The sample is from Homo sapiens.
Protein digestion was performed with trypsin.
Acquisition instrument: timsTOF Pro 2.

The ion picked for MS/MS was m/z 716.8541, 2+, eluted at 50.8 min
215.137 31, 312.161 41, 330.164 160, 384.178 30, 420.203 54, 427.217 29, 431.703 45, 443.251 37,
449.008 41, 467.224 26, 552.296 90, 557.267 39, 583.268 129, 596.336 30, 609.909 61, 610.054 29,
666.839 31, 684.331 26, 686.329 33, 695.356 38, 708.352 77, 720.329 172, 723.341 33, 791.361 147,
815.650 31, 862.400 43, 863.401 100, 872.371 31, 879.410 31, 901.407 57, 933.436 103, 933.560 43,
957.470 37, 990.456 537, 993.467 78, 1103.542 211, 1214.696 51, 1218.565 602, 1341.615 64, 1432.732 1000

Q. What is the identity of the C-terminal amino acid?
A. K (lysine).

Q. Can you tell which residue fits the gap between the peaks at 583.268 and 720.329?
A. Observed difference: 137.061. Matching residue: histidine (H). Residue mass: 137.059.

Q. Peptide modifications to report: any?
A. No, none to report.

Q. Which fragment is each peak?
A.
* 1218.565 = y12
* 990.456 = y10
* 1103.542 = y11
* 720.329 = y6
* 330.164 = b3
* 791.361 = y7
* 583.268 = y5
* 933.436 = y9
* 420.203 = y4
* 431.703 = y8^2
* 862.400 = y8
* 443.251 = b4
* 215.137 = b2
* 467.224 = y9^2

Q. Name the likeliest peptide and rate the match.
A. TIDLGAAAHYTGDK
P(correct): 99%
Other possibilities: none found